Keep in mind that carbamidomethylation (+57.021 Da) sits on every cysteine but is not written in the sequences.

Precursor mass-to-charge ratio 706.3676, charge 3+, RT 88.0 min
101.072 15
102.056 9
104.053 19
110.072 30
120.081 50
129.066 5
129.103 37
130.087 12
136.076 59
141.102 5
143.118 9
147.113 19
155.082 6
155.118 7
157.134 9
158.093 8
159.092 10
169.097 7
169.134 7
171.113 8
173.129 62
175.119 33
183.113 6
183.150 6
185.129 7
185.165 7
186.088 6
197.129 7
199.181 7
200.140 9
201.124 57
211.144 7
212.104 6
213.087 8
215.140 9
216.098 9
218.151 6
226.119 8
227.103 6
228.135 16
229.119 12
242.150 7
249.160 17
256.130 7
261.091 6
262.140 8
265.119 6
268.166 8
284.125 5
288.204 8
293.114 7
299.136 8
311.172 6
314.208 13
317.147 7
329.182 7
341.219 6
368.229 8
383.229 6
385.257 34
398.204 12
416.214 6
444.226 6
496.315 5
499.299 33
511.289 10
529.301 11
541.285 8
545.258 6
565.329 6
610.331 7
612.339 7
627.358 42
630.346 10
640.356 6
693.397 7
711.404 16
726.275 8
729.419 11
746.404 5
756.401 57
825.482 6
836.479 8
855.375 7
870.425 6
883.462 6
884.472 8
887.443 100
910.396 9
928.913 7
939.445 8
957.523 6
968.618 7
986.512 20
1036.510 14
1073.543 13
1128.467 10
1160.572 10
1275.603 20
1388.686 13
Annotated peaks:
ion	m/z
y1	175.12
y2	288.20
y3	385.26
y4	499.30
y5	627.36
y6	756.40
y7	887.44
y7²⁺	444.23
y8	986.51
y9	1073.54
y10	1160.57
y11	1275.60
y12	1388.69
b2	201.12
b3	314.21
b5	529.30
b6	630.35
b7	729.42
b9	957.52
y1-NH3	158.09
y3-NH3	368.23
y5-NH3	610.33
b2-H2O	183.11
b4-H2O	383.23
b5-H2O	511.29
b6-H2O	612.34
b7-H2O	711.40
a2	173.13
internal PL-CO	183.15
internal PL	211.14
internal NP	212.10
internal SQ	216.10
internal ID	229.12
internal ME	261.09
internal SQT-H2O	299.14
internal ISQ-H2O	311.17
internal SQT	317.15
internal ISQ	329.18
internal SQTV	416.21
Imm-Q	101.07
Imm-E	102.06
Imm-M	104.05
Likeliest peptide: SLISQTVIDSSVMEQNPLR, probability 99%
Chemical formula: C89H153N25O32S
Calculated mass: 2116.0834 Da
Error: -1.2 ppm
Observed mass: 2116.081 Da
Order not fixed by the main ion series: S1-L2, S4-Q5

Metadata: The specimen is from Homo sapiens. Experimental condition: material: bladder tissue; method: LC-MS/MS, Q Exactive HF. Digestion of the proteins employed trypsin. These are HCD spectra.